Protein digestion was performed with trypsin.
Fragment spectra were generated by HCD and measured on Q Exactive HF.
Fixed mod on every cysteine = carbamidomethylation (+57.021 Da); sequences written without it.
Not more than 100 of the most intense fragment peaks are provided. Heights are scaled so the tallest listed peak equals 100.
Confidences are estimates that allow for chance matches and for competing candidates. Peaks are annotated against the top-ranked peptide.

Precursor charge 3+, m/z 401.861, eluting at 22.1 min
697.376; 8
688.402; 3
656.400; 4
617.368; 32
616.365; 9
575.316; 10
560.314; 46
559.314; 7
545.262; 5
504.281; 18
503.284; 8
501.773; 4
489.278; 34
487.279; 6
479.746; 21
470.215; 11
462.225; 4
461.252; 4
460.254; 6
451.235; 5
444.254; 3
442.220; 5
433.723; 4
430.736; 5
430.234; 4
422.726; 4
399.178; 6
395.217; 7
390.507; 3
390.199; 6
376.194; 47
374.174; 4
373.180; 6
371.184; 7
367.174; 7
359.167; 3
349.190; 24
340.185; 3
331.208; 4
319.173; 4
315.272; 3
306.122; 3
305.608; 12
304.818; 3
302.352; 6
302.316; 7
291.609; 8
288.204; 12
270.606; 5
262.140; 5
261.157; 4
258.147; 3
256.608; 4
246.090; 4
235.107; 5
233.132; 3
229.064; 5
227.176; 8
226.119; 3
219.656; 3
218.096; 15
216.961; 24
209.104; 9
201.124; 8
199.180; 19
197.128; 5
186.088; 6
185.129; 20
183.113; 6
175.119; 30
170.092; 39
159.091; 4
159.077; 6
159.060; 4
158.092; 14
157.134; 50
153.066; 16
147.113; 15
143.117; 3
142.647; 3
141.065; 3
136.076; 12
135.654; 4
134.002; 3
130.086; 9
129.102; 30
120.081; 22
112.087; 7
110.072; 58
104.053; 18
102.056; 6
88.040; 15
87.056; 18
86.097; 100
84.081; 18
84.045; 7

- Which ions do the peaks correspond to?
  175.12  y1 +R
319.17  y3 +SG
376.19  y4 +G
489.28  y5 +I
560.31  y6 +A
697.38  y7 +H
349.19  y7^2
422.73  y8^2 +F
451.24  y9^2 +G
479.75  y10^2 +G
545.26  y11^2 +M
246.09  b2 +NM
158.09  y1-17
359.17  y4-17
340.19  y7-18^2
229.06  b2-17
87.06  a1
218.10  a2
157.13  internal-AI-28
185.13  internal-AI
209.10  internal-HA
399.18  internal-GGFH
86.10  imm. L/I
104.05  imm. M
110.07  imm. H
112.09  imm. R-17
120.08  imm. F

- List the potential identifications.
  NMGGFHAIGSGR
Probability correct: 99%
Other possibilities: none

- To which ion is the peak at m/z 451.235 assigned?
  The identity of the m/z 451.235 peak is y9^2: the last 9 residues (GFHAIGSGR), charge 2+.

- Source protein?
  Pyrophosphate--fructose 6-phosphate 1-phosphotransferase (QR46_3734, A0A132NQE0), residues 131 to 142.